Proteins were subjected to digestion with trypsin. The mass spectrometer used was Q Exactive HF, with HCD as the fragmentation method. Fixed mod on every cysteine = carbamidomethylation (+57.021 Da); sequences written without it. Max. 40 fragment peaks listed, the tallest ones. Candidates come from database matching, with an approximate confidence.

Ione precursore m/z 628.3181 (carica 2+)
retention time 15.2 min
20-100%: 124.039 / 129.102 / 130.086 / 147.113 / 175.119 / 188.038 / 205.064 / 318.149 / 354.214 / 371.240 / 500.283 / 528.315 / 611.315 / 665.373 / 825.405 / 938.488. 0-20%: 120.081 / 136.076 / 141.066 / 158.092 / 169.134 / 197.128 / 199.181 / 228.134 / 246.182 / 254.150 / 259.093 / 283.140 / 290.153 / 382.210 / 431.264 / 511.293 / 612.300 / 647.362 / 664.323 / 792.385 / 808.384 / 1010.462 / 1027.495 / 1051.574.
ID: GM[Oxidation]ILCHPGQVK (0.99)
Modifications: oxidation on M2; Molecular formula: C53H90N16O15S2; Monoisotopic mass: 1254.6213 Da; Precursor error: +0.3 ppm; Matched intensity: 49%; Bonds covered: 8 of 10; Observed mass: 1254.622 Da
Peak labels: y1-18 = 129.102 | y1-17 = 130.086 | b2-64 = 141.066 | y1 = 147.113 | b2 = 205.064 | y2 = 246.182 | b3-64 = 254.150 | internal PGQ = 283.140 | a3 = 290.153 | b3 = 318.149 | internal PGQV = 382.210 | y4 = 431.264 | y5-17 = 511.293 | y5 = 528.315 | b6-64 = 664.323 | y6 = 665.373 | y7-17 = 808.384 | y7 = 825.405 | y8 = 938.488 | b9 = 1010.462 | y9 = 1051.574